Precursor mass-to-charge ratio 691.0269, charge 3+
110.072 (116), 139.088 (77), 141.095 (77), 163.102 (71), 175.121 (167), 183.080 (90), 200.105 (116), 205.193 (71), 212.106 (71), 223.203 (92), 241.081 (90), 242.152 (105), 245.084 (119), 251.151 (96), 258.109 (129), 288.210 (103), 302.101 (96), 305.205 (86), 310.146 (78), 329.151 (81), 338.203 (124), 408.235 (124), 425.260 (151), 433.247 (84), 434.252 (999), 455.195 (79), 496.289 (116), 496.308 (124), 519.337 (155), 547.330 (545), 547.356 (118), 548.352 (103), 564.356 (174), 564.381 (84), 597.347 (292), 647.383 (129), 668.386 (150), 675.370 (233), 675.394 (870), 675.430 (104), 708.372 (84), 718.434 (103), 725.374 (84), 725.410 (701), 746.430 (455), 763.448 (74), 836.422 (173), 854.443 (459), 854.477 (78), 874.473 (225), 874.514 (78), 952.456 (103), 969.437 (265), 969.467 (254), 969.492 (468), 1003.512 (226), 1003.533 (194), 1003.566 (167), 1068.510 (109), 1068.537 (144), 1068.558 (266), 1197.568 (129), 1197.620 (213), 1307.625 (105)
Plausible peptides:
1. [+304.2054]-ELQAQEVDEGATAHLR (almost certain, 99%)
PTMs: an iTRAQ 8-plex tag on the N-terminus
Chemical formula: C80[13C]7H143N26[15N]O31
Theoretical neutral mass: 2070.0649 Da
Precursor error: -2.9 ppm
Intensity explained: 57%
Backbone bonds with an ion: 14 of 15
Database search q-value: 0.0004
Protein: Non-specific serine/threonine protein kinase (TMEM132A, A0ABI7ZWD4)
Position in protein: 4518-4533
Identified fragments: b1 at 434.252; b3 at 675.394; y7 at 725.410; b2 at 547.330; y8 at 854.443; b4 at 746.430; y5 at 597.347; y9 at 969.467; b6 at 1003.533; y8-H2O at 836.422; y1 at 175.121; a2 at 519.337; y3 at 425.260; y6 at 668.386; y10 at 1068.537; int QE at 258.109; y11 at 1197.568; y3-NH3 at 408.235; immonium H at 110.072; y4 at 496.289; y12-H2O at 1307.625; y9-NH3 at 952.456; a4 at 718.434; y7-NH3 at 708.372

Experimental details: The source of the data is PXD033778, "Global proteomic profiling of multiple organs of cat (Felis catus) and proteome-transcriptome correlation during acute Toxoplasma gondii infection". Source species: Felis catus. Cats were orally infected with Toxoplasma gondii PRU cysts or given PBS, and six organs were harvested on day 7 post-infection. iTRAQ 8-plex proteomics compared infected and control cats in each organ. Conditions of this sample: time: 7 days post-infection. Digested with trypsin. These spectra were measured on TripleTOF 5600.